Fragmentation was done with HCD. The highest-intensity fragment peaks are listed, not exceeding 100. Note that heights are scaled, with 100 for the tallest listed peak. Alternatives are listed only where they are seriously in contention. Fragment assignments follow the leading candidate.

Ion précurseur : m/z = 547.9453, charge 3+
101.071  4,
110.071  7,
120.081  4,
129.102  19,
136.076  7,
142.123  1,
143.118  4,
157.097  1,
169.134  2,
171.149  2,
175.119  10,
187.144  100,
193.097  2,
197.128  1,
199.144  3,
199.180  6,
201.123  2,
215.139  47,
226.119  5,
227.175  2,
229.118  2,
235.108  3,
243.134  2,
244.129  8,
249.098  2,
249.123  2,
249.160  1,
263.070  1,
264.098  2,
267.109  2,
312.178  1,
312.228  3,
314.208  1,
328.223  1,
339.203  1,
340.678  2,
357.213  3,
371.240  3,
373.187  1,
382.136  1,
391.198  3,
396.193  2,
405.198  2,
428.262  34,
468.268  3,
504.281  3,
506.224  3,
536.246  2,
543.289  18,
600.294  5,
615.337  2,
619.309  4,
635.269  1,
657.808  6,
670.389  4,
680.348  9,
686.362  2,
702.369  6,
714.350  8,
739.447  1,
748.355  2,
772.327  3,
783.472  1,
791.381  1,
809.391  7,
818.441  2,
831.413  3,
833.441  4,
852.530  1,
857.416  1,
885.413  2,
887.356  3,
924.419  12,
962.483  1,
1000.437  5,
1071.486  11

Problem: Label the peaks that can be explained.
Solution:
y1	175.119
y3	371.240
y4	428.262
y5	543.289
y6	680.348
y6(2+)	340.678
y7	809.391
y7(2+)	405.198
y8	924.419
y9	1071.486
y9(2+)	536.246
y10(2+)	600.294
y11(2+)	657.808
y12(2+)	714.350
b2	215.139
b3	328.223
b7	833.441
b8	962.483
y7-H2O	791.381
y7-H2O(2+)	396.193
b2-H2O	197.128
a2	187.144
LI-CO internal	199.180
ID-CO internal	201.123
LI internal	227.175
ID internal	229.118
DK internal	244.129
EH-H2O internal	249.098
EH internal	267.109
IDK internal	357.213
DEH internal	382.136
DKF internal	391.198
IDKF internal	504.281
DKFD internal	506.224
Imm-H	110.071
Imm-F	120.081

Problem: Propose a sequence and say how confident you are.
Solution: TLIDKFDEHDGPVR (confident)

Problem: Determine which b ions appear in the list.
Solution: b2, b3, b7 and b8.

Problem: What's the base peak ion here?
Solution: At m/z 187.144 the ion is a2, which denotes the first 2 residues (TL), charge 1+, minus CO.

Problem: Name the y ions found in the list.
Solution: y1, y3, y4, y5, y6, y7, y8, y9, y10, y11 and y12.